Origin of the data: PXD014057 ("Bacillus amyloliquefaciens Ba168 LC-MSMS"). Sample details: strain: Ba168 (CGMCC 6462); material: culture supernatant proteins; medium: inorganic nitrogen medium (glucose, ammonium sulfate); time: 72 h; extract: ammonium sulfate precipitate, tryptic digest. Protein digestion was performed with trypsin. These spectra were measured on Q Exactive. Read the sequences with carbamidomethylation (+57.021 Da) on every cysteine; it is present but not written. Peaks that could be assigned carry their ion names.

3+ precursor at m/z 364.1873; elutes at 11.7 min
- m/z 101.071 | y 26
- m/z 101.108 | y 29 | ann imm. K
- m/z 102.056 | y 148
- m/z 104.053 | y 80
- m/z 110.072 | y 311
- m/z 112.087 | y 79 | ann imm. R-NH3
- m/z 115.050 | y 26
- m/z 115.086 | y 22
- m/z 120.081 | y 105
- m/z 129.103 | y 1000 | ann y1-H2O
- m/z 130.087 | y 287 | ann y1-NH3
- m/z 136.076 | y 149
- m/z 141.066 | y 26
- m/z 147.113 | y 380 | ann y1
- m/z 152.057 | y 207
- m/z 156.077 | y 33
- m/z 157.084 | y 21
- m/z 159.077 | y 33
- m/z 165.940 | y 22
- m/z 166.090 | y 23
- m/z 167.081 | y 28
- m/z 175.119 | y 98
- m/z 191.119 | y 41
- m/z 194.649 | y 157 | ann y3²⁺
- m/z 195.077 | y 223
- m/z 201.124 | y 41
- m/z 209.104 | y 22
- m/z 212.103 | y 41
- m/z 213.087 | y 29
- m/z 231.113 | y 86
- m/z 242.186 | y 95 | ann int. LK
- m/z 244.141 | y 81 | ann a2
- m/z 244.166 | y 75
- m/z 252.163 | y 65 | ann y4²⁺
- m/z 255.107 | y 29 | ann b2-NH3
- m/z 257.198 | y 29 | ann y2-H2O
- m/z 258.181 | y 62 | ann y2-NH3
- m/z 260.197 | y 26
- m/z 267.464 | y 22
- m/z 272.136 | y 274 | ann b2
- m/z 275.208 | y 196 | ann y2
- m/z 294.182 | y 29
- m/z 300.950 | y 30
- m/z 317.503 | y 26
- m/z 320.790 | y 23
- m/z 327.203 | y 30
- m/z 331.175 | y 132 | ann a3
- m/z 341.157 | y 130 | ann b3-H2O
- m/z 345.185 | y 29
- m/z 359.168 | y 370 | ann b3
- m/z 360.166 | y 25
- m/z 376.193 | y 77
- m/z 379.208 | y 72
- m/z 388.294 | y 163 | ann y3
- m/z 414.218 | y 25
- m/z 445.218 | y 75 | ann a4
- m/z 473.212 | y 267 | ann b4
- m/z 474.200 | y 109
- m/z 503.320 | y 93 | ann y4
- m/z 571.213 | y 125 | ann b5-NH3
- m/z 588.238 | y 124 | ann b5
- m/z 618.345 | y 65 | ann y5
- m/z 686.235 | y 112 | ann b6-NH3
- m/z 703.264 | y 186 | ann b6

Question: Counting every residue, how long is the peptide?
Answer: Peptide length = 9 residues.

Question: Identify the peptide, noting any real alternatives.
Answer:
1. RDSNDDLKK (0.99)

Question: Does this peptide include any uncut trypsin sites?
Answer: The peptide has 2, after R1 and K8.

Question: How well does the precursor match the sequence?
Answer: Since the calculated m/z is 364.1878, the error works out to -1.3 ppm.

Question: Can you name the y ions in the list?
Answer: y1, y2, y3, y4 and y5.

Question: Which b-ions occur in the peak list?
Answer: b2, b3, b4, b5 and b6.